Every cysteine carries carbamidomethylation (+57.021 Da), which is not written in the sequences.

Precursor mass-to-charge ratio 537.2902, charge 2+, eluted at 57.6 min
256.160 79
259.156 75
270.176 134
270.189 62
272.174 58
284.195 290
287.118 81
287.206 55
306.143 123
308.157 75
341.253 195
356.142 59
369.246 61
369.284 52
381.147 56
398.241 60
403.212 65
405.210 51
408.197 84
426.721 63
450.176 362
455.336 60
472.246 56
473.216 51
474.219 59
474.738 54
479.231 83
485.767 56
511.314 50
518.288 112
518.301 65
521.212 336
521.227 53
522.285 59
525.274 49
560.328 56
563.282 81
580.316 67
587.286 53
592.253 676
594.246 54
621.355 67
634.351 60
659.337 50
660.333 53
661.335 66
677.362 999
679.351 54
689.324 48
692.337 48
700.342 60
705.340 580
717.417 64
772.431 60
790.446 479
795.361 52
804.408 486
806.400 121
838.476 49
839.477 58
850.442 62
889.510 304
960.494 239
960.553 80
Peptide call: IGVVIAAYMH [99%]
Mods: none | Molecular formula: C50H80N12O12S | Calculated mass: 1072.5739 Da | Explained intensity: 41% | Backbone bonds with an ion: 7 of 9 | Peptide ends: one end was not made by the enzyme
Identified fragments:
VIA internal 284.195
y2+ 287.118
AAY internal 306.143
a4+ 341.253
b4+ 369.246
y3+ 450.176
y4+ 521.212
y5+ 592.253
y6+ 705.340
y7+ 804.408
y9+ 960.494

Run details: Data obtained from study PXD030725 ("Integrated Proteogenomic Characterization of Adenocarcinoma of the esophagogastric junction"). The biological material was derived from Homo sapiens. Experimental condition: material: esophagogastric junction tissue. Enzyme used for proteolysis: trypsin. Measurements were performed with autoflex as the instrument.